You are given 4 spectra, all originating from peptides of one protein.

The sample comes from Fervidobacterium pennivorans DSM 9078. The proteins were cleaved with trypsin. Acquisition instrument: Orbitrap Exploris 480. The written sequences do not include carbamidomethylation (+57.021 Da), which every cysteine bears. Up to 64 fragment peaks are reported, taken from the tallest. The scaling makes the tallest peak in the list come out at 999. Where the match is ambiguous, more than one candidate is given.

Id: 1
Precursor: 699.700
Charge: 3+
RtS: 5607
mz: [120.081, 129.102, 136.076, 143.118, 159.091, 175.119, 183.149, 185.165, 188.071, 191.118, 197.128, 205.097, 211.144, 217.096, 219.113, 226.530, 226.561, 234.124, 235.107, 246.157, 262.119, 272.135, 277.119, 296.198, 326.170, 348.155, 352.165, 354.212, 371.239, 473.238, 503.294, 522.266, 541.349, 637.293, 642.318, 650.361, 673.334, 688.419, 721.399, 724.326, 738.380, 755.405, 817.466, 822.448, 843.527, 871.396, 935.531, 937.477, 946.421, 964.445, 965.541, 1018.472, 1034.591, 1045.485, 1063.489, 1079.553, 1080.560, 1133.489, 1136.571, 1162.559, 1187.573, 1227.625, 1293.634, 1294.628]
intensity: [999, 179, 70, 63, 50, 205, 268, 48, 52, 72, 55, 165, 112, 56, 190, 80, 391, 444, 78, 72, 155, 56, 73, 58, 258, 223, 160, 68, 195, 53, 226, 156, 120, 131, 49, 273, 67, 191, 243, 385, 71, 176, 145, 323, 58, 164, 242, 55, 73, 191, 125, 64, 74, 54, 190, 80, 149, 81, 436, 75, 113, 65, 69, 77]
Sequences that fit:
* EYKLDDAEVVITAFGTVAR: 99%
Marked peaks: {"y1": 175.12, "y2": 246.16, "y5": 503.29, "y6": 650.36, "y7": 721.40, "y8": 822.45, "y9": 935.53, "y10": 1034.59, "b9": 1063.49, "b10": 1162.56, "b8-18": 946.42, "b9-18": 1045.49, "immonium F": 120.08, "immonium Y": 136.08}

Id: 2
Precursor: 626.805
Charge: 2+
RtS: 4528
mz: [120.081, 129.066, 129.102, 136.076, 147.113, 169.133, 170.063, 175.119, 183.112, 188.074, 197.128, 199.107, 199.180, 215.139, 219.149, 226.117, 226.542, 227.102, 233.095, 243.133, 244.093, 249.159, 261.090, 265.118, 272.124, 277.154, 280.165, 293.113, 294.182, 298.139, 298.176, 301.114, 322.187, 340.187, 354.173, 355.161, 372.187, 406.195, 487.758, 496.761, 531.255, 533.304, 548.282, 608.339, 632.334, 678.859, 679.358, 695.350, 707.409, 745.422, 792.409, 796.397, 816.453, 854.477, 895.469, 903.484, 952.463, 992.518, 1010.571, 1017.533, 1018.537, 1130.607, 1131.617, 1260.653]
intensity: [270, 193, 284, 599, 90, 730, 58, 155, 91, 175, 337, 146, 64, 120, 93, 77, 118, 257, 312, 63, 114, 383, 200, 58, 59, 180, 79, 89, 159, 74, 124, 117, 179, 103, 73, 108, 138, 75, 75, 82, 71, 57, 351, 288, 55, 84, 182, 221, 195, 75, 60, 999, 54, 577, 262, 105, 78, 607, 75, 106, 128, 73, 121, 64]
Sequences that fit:
* MEPVTFPEFR: 99%
Marked peaks: {"y1": 175.12, "y2": 322.19, "y4": 548.28, "y5": 695.35, "y6": 796.40, "y7": 895.47, "y8": 992.52, "y8^2": 496.76, "b2": 261.09, "y4-17": 531.26, "y8-18^2": 487.76, "a2": 233.10, "int PVT-18": 280.17, "int PVT": 298.18, "immonium F": 120.08}

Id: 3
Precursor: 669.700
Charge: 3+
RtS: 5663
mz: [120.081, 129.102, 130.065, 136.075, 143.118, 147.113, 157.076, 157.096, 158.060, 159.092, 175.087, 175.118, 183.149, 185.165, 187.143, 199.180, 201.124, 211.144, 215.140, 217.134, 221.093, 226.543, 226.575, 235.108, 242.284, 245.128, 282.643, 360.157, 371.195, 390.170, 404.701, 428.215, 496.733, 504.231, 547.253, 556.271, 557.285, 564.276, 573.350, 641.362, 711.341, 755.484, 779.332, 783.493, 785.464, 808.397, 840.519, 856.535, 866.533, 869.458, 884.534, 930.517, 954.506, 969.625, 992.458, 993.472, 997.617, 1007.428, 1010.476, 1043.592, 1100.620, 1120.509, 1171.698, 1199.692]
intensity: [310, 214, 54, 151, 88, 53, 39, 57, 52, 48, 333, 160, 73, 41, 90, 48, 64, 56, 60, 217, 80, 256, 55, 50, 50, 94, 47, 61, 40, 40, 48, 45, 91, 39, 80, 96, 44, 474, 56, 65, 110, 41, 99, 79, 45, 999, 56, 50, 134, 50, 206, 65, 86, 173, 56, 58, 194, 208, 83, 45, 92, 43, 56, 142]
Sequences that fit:
* VGLFRPITLW[+15.9949]PFPYER: 90%
Marked peaks: {"y1": 175.12, "y4": 564.28, "y4^2": 282.64, "y5": 711.34, "y6": 808.40, "y6^2": 404.70, "y7": 1010.48, "y13^2": 869.46, "y15^2": 954.51, "b2": 157.10, "b5": 573.35, "b7": 783.49, "b8": 884.53, "b9": 997.62, "b10": 1199.69, "y4-17": 547.25, "y7-18": 992.46, "y7-18^2": 496.73, "b8-18": 866.53, "a2": 129.10, "a8": 856.54, "a9": 969.63, "a10": 1171.70, "int PI-28": 183.15, "int IT-28": 187.14, "int PI": 211.14, "int IT": 215.14, "int PF-28": 217.13, "int PF": 245.13, "immonium F": 120.08, "immonium Y": 136.08, "immonium W": 159.09}

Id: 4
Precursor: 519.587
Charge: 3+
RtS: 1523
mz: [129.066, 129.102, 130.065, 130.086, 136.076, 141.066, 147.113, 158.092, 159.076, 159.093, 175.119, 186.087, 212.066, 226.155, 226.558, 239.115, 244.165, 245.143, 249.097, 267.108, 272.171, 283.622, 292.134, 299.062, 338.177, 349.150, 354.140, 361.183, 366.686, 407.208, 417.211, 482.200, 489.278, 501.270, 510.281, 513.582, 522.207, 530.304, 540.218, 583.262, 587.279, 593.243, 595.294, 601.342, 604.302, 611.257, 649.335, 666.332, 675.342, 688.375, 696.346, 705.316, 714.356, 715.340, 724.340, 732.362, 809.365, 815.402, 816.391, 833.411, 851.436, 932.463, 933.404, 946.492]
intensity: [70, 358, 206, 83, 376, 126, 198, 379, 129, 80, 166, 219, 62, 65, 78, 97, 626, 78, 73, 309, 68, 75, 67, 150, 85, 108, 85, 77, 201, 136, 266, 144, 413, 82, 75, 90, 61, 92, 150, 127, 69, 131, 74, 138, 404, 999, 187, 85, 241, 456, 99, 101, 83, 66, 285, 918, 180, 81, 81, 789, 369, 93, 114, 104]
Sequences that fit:
* HESWALTGAN[+0.9840]GREK: 99%
Marked peaks: {"y1": 147.11, "y4": 489.28, "y4^2": 245.14, "y5": 604.30, "y6": 675.34, "y6^2": 338.18, "y7": 732.36, "y7^2": 366.69, "y8": 833.41, "y8^2": 417.21, "y9": 946.49, "b2": 267.11, "b3": 354.14, "b4": 540.22, "b5": 611.26, "b6": 724.34, "y1-18": 129.10, "y1-17": 130.09, "y5-17": 587.28, "y7-18": 714.36, "y7-17": 715.34, "y8-18": 815.40, "y8-17": 816.39, "b2-18": 249.10, "b4-18": 522.21, "b5-18": 593.24, "a2": 239.12, "a5": 583.26, "a6": 696.35, "parent-18^3": 513.58, "int GA": 129.07, "int TG-18": 141.07, "int TG": 159.08, "immonium W": 159.09}

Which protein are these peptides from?
2-oxoacid:ferredoxin oxidoreductase, alpha subunit (Ferpe_0349, H9UAE7).

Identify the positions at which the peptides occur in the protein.
MEPVTFPEFR (177-186), HESWALTGANGREK (194-207), EYKLDDAEVVITAFGTVAR (243-261), VGLFRPITLWPFPYER (277-292).

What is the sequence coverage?
In residues: 59 of 353, or 17%.